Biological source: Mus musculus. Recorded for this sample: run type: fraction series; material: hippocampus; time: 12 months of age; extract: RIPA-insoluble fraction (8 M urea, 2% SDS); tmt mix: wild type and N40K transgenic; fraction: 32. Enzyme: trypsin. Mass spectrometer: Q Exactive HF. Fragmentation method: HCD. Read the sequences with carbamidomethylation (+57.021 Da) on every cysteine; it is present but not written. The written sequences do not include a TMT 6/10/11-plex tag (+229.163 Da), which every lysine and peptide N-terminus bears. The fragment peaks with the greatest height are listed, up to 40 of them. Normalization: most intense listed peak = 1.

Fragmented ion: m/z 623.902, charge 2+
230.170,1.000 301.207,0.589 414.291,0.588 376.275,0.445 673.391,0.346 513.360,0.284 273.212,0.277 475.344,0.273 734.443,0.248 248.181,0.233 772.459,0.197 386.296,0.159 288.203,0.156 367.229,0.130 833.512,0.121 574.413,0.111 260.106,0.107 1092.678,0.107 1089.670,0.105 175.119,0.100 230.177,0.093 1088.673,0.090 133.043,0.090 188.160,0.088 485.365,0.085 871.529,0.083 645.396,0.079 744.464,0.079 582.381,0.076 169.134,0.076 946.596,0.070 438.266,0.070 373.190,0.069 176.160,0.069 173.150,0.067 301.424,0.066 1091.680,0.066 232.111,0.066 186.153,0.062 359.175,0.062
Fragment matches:
133.043: imm(C(cam))
230.170: whole tag
232.111: VC-CO internal
260.106: VC internal
273.212: a(1)
301.207: b(1)
359.175: VCV internal
373.190: LVC internal
376.275: y(1)
386.296: a(2)
414.291: b(2)
475.344: y(2)
485.365: a(3)
513.360: b(3)
574.413: y(3)
645.396: a(4)
673.391: b(4)
734.443: y(4)
744.464: a(5)
772.459: b(5)
833.512: y(5)
871.529: b(6)
946.596: y(6)
Suggested sequence: ALVCVVK - 99%
Elemental formula: C51[13C]8H105N11[15N]2O13S | Measured neutral mass: 1245.789 Da | Stretches of unproven order: none